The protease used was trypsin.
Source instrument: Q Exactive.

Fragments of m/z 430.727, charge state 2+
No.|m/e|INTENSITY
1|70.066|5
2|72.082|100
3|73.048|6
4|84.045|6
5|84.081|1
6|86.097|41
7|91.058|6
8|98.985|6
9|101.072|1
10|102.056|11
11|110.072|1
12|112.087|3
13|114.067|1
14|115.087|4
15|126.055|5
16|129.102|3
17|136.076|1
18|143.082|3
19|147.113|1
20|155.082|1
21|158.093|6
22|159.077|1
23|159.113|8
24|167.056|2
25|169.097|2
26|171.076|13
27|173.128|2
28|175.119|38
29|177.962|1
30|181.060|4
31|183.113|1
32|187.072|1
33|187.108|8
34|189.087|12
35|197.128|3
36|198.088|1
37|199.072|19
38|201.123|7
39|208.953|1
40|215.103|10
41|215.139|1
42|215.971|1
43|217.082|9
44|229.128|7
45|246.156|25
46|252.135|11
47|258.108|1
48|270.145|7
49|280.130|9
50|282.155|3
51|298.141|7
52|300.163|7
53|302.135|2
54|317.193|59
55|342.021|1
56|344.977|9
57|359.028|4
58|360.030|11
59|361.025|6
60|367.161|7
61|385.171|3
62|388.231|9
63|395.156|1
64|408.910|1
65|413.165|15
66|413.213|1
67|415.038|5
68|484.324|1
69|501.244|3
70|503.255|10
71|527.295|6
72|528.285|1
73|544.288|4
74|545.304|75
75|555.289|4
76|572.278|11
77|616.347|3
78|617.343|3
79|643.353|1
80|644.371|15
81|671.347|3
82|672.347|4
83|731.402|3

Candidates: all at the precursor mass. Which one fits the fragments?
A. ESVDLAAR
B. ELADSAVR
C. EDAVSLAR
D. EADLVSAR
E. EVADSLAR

It is A, ESVDLAAR. A count of matched b and y ions gives 7 for A, 2 for B, 3 for C, 3 for D and 3 for E.

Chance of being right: 99%
Labelled peaks: Imm-V 72.082, Imm-E-18 84.045, Imm-L/I 86.097, a1 102.056, Imm-R-17 112.087, AA-28 internal 115.087, AA internal 143.082, y1-17 158.093, SV-28 internal 159.113, SV-18 internal 169.097, y1 175.119, SV internal 187.108, a2 189.087, b2-18 199.072, VD internal 215.103, b2 217.082, y2-17 229.128, y2 246.156, b3-18 298.141, y3-17 300.163, SVD internal 302.135, y3 317.193, b4-18 413.165, y5-18 527.295, y5 545.304, y6 644.371, y7 731.402
Likely also present: TRGDAAVLDAAAR [z=3] - y4 388.231, b5 501.244, y5 503.255, b6 572.278, b7 671.347